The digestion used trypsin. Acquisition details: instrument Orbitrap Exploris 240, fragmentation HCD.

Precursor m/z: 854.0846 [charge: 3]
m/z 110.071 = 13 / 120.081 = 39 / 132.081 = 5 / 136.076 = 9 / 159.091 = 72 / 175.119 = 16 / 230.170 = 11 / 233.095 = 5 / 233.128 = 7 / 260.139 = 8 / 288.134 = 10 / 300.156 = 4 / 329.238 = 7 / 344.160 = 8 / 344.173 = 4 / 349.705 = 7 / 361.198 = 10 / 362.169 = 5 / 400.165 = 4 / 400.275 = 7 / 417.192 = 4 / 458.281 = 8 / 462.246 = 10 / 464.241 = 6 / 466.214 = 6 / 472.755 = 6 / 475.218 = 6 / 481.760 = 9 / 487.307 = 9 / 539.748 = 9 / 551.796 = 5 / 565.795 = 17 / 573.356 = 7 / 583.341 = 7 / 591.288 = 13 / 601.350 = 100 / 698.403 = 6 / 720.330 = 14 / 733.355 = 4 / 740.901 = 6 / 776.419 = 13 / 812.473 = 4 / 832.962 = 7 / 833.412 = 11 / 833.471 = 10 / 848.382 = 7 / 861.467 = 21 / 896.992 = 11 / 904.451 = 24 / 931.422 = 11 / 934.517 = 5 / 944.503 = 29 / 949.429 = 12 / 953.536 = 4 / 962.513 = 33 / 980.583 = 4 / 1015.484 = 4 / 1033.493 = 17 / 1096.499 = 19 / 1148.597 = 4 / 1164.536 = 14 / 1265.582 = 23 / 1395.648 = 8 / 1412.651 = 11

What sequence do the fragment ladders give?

The precursor ion at m/z 854.0846 carries charge 3+, so its neutral mass is 2559.232 Da.

For the y series, read from the C-terminus and start from water plus a proton (19.018):
y1 175.119: +156.101 = R
y2 361.198: +186.079 = W
y3 462.246: +101.048 = T
y4 591.288: +129.042 = E
y5 720.330: +129.042 = E
y6 833.412: +113.082 = L/I
y7 904.451: +71.039 = A
y8 1033.493: +129.042 = E
y9 1164.536: +131.043 = M
y10 1265.582: +101.046 = T
y11 1412.651: +147.069 = F
From the last y ion to the whole peptide (MH+): 1147.59 = an unresolved gap

b ions read from the N-terminal end; the starting point is a proton (1.007):
b1 329.238: +328.231 = V with the terminal +229.16
b2 400.275: +71.037 = A
b3 487.307: +87.032 = S
b4 601.350: +114.043 = N
b5 698.403: +97.053 = P
b6 861.467: +163.064 = Y
b7 962.513: +101.046 = T
b8 1148.597: +186.084 = W

The matched sequence, (+229.16)-VASNPYTWFTMEALEETWR, has a theoretical mass of 2559.231 Da. The mass differences alone cannot distinguish L from I.

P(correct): 0.99
Ion assignments: 120.081: Imm-F, 136.076: Imm-Y, 159.091: Imm-W, 175.119: y(1), 230.170: intact tag, 233.095: internal-TM, 260.139: internal-TW-CO, 288.134: internal-TW, 329.238: b(1), 344.160: internal-PYT-H2O, 344.173: y(2)-NH3, 361.198: y(2), 362.169: internal-PYT, 400.275: b(2), 462.246: y(3), 487.307: b(3), 573.356: a(4), 583.341: b(4)-H2O, 591.288: y(4), 601.350: b(4), 698.403: b(5), 720.330: y(5), 833.412: y(6), 833.471: a(6), 861.467: b(6), 904.451: y(7), 934.517: a(7), 944.503: b(7)-H2O, 962.513: b(7), 1015.484: y(8)-H2O, 1033.493: y(8), 1148.597: b(8), 1164.536: y(9), 1265.582: y(10), 1412.651: y(11)